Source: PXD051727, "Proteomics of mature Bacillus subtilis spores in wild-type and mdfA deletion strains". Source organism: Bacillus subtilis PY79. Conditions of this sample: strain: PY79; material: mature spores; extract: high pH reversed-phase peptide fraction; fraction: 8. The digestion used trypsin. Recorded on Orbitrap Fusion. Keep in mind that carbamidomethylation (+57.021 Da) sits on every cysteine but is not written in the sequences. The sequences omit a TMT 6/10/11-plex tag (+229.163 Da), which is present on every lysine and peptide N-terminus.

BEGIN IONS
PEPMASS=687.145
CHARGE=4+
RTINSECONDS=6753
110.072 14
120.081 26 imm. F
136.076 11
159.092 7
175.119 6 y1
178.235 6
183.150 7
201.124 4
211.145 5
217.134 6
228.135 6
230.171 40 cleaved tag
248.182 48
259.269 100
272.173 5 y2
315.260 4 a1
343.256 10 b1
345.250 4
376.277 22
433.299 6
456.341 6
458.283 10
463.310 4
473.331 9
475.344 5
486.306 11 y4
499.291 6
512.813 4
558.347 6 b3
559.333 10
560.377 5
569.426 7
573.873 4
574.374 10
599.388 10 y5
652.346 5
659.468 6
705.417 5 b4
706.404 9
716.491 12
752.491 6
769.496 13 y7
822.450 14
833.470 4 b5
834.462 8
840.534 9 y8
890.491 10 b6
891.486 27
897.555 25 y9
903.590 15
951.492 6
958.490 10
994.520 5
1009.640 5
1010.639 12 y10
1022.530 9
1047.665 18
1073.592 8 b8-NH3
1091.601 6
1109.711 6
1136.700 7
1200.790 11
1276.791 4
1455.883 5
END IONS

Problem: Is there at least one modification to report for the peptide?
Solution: Yes, the following: oxidation on M14.

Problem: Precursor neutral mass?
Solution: Subtract 1.00728 from the m/z and multiply the result by 4: 2744.551 Da.

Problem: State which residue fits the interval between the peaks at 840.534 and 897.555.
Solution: The gap equals 57.021 and corresponds to glycine (G), which has a residue mass of 57.021.

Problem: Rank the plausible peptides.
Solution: LNTFQGISIVANTM(ox)LGAGLLTLPR
Reliability: confident, 99%